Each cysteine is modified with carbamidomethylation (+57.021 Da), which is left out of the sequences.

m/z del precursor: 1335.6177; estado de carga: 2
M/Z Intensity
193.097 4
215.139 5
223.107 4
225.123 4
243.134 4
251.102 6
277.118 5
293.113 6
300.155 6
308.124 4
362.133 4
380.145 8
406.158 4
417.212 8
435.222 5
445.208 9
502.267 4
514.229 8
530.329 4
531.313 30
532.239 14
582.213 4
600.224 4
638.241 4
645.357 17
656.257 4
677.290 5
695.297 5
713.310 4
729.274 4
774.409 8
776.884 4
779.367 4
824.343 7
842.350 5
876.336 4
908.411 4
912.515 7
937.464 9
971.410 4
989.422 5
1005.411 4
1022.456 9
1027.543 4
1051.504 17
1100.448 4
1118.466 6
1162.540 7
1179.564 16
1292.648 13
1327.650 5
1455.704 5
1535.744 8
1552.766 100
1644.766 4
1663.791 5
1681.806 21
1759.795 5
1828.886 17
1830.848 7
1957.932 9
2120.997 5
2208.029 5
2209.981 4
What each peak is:
m/z 531.313: y5
m/z 645.357: y6 +N
m/z 937.464: y8 +YE
m/z 1051.504: y9 +N
m/z 1179.564: y10 +Q
m/z 1292.648: y11 +L
m/z 1455.704: y12 +Y
m/z 1552.766: y13 +P
m/z 776.884: y13++
m/z 1681.806: y14 +E
m/z 1828.886: y15 +F
m/z 1957.932: y16 +E
m/z 2120.997: y17 +Y
m/z 2208.029: y18 +S
m/z 243.134: b2 +EI
m/z 300.155: b3 +G
m/z 713.310: b6 +YSY
m/z 842.350: b7 +E
m/z 989.422: b8 +F
m/z 1118.466: b9 +E
m/z 1162.540: y10-NH3
m/z 1535.744: y13-NH3
m/z 1663.791: y14-H2O
m/z 225.123: b2-H2O
m/z 445.208: b4-H2O
m/z 532.239: b5-H2O
m/z 695.297: b6-H2O
m/z 824.343: b7-H2O
m/z 971.410: b8-H2O
m/z 1100.448: b9-H2O
m/z 215.139: a2
m/z 223.107: int(YS-CO)
m/z 251.102: int(YS)
m/z 277.118: int(EF)
m/z 293.113: int(YE)
m/z 308.124: int(GYS)
m/z 362.133: int(SYE-H2O)
m/z 380.145: int(SYE)
m/z 406.158: int(EFE)
m/z 502.267: int(PYLQ)
m/z 779.367: int(PYLQNY)
Sequence: EIGYSYEFEPYLQNYENPSTVK
ID confidence: confident
Modifications: none
Elemental formula: C123H172N26O41
Theoretical neutral mass: 2669.2173 Da
Matched intensity: 78%
Bonds covered: 15 of 21
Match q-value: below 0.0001
Source protein: Uncharacterized protein (A0A7M7G0T6)
Order not shown by the fragments: E1-I2, Y15-E16, P18-K22

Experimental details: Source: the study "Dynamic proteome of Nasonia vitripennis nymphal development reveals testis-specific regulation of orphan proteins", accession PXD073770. Sample origin: Nasonia vitripennis. Protease used: trypsin. The experiment used Q Exactive HF as its mass spectrometer.